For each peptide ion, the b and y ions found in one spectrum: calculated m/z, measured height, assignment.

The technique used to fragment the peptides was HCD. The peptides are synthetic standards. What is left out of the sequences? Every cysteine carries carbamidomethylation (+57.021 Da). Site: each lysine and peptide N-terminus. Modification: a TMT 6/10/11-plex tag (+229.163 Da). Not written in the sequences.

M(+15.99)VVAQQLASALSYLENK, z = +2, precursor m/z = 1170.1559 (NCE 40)
376.276: 7900 [y1]; 377.206: 6699 [b1]; 476.274: 4700 [b2];
490.319: 10000 [y2]; 575.342: 4199 [b3]; 619.361: 7202 [y3];
646.380: 2700 [b4]; 732.445: 6401 [y4]; 774.438: 1899 [b5];
783.440: 300 [y12 2+]; 895.509: 4600 [y5]; 902.497: 1899 [b6];
982.541: 7100 [y6]; 1015.581: 1200 [b7]; 1086.618: 1000 [b8];
1095.625: 4500 [y7]; 1166.662: 3000 [y8]; 1173.650: 400 [b9];
1253.694: 4600 [y9]; 1324.731: 4299 [y10]; 1357.771: 300 [b11];
1437.815: 2200 [y11]; 1565.874: 1400 [y12]; 1693.932: 800 [y13];
1764.969: 1200 [y14]; 1864.038: 300 [y15]

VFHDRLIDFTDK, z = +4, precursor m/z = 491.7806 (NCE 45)
295.503: 1600 [b5 3+]; 307.187: 900 [b3 2+]; 329.239: 4099 [b1];
333.198: 300 [b6 3+]; 364.700: 1200 [b4 2+]; 370.892: 100 [b7 3+];
376.276: 10000 [y1]; 409.235: 700 [b8 3+]; 442.751: 5898 [b5 2+];
476.307: 3899 [b2]; 491.303: 8999 [y2]; 499.293: 1700 [b6 2+];
555.835: 1400 [b7 2+]; 592.350: 2100 [y3]; 613.348: 8701 [b8 2+];
686.882: 100 [b9 2+]; 728.393: 2200 [b4]; 739.419: 200 [y4];
997.578: 600 [b6]

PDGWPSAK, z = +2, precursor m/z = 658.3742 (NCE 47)
327.223: 200 [b1]; 376.276: 3899 [y1]; 442.250: 10000 [b2];
447.313: 2300 [y2]; 499.271: 5000 [b3]; 534.345: 1500 [y3];
631.398: 8599 [y4]; 685.351: 1801 [b4]; 817.477: 300 [y5];
869.435: 300 [b6]; 874.498: 600 [y6]

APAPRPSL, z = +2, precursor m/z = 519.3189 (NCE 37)
132.102: 200 [y1]; 219.134: 800 [y2]; 301.207: 10000 [b1];
316.187: 5000 [y3]; 361.729: 8799 [b5 2+]; 369.219: 200 [y7 2+];
398.260: 600 [b2]; 410.256: 400 [b6 2+]; 453.772: 1100 [b7 2+];
469.297: 6201 [b3]; 569.341: 900 [y5]; 640.378: 200 [y6];
722.451: 100 [b5]; 737.430: 5898 [y7]

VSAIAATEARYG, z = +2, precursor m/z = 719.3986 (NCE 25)
239.103: 900 [y2]; 329.239: 5498 [b1]; 416.271: 1400 [b2];
466.241: 10000 [y4]; 487.308: 2000 [b3]; 600.351: 7002 [b10 2+];
671.429: 1801 [b5]; 681.883: 3301 [b11 2+]; 696.331: 700 [y6];
742.466: 1899 [b6]; 767.368: 1300 [y7]; 838.405: 2100 [y8];
951.489: 1300 [y9]; 972.556: 5698 [b8]; 1022.527: 900 [y10];
1109.559: 4099 [y11]

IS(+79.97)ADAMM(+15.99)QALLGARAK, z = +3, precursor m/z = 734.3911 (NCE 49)
302.211: 300 [y3 2+]; 337.729: 500 [y4 2+]; 343.254: 10000 [b1];
366.240: 700 [y5 2+]; 376.276: 5498 [y1]; 422.782: 800 [y6 2+];
447.313: 4600 [y2]; 479.324: 600 [y7 2+]; 510.253: 500 [b2];
514.843: 800 [y8 2+]; 578.872: 600 [y9 2+]; 652.390: 300 [y10 2+];
696.317: 1200 [b4]; 731.473: 2100 [y5]; 767.354: 1801 [b5];
844.557: 1700 [y6]; 898.394: 800 [b6]; 957.641: 1100 [y7];
1028.678: 1100 [y8]; 1156.736: 600 [y9]

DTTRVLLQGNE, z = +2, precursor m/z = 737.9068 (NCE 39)
148.060: 2458 [y1]; 262.103: 1968 [y2]; 319.125: 492 [y3];
345.197: 10000 [b1]; 401.735: 2458 [b5 2+]; 446.245: 3115 [b2];
447.183: 984 [y4]; 458.277: 4917 [b6 2+]; 514.819: 2788 [b7 2+];
547.292: 2788 [b3]; 578.848: 3770 [b8 2+]; 607.359: 2131 [b9 2+];
664.380: 2622 [b10 2+]; 703.394: 1147 [b4]; 802.462: 984 [b5];
915.546: 1147 [b6]; 928.521: 656 [y8]; 1028.630: 1147 [b7];
1029.569: 820 [y9]; 1130.616: 4263 [y10]

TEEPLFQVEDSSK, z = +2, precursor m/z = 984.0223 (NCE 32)
331.218: 2000 [b1]; 376.276: 2100 [y1]; 460.260: 4399 [b2];
463.308: 1600 [y2]; 550.340: 8799 [y3]; 589.303: 10000 [b3];
665.367: 2500 [y4]; 686.356: 1100 [b4]; 689.874: 600 [y10 2+];
794.409: 2900 [y5]; 799.440: 2900 [b5]; 893.478: 2600 [y6];
946.508: 2500 [b6]; 1021.536: 1899 [y7]; 1074.567: 2300 [b7];
1168.605: 2000 [y8]; 1173.635: 1200 [b8]; 1281.689: 400 [y9];
1302.678: 800 [b9]; 1378.742: 5000 [y10]; 1417.705: 2500 [b10];
1504.737: 300 [b11]; 1507.784: 900 [y11]; 1591.769: 300 [b12];
1636.827: 600 [y12]

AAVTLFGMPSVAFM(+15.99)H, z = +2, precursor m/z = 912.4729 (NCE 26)
156.077: 8599 [y1]; 301.207: 1000 [b1]; 303.112: 5200 [y2];
372.244: 1200 [b2]; 450.181: 3999 [y3]; 471.313: 2800 [b3];
521.218: 4299 [y4]; 572.361: 1700 [b4]; 620.286: 900 [y5];
685.445: 3000 [b5]; 707.318: 200 [y6]; 804.371: 5098 [y7];
832.513: 3501 [b6]; 889.534: 3401 [b7]; 935.411: 400 [y8];
992.433: 700 [y9]; 1020.575: 10000 [b8]; 1117.628: 100 [b9];
1139.501: 900 [y10]; 1204.660: 800 [b10]; 1252.585: 400 [y11];
1303.728: 1600 [b11]; 1353.633: 500 [y12]; 1374.765: 1899 [b12];
1452.701: 200 [y13]; 1521.834: 1500 [b13]; 1523.739: 100 [y14];
1668.869: 1000 [b14]

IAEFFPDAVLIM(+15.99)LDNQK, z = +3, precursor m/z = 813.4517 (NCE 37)
343.254: 1000 [b1]; 376.276: 3101 [y1]; 414.291: 600 [b2];
504.334: 1600 [y2]; 543.334: 2100 [b3]; 618.377: 3000 [y3];
690.402: 4299 [b4]; 733.404: 3301 [y4]; 801.442: 300 [y12 2+];
837.471: 10000 [b5]; 846.488: 2600 [y5]; 993.524: 1100 [y6];
1049.551: 2600 [b7]; 1106.608: 500 [y7]; 1120.588: 4099 [b8];
1219.656: 2500 [b9]; 1332.740: 1200 [b10]

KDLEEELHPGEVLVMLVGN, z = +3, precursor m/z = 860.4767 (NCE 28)
133.061: 1250 [y1]; 190.082: 2500 [y2]; 289.151: 2917 [y3];
351.731: 1250 [b2 2+]; 402.235: 1250 [y4]; 533.275: 834 [y5];
658.379: 1667 [b7 2+]; 726.909: 4583 [b8 2+]; 868.467: 1250 [b11 2+];
918.001: 2083 [b12 2+]; 974.543: 3334 [b13 2+]; 1024.077: 7915 [b14 2+];
1089.598: 10000 [b15 2+]; 1146.140: 7915 [b16 2+]; 1195.674: 2500 [b17 2+];
1224.185: 834 [b18 2+]

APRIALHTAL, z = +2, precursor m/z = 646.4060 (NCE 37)
132.102: 400 [y1]; 203.139: 600 [y2]; 301.207: 2600 [b1];
304.187: 300 [y3]; 369.745: 800 [b5 2+]; 426.287: 1300 [b6 2+];
441.246: 1100 [y4]; 494.816: 10000 [b7 2+]; 545.340: 5601 [b8 2+];
580.859: 6001 [b9 2+]; 667.445: 200 [b4]; 738.482: 700 [b5];
851.566: 1801 [b6]; 988.625: 1000 [b7]; 991.605: 1700 [y9]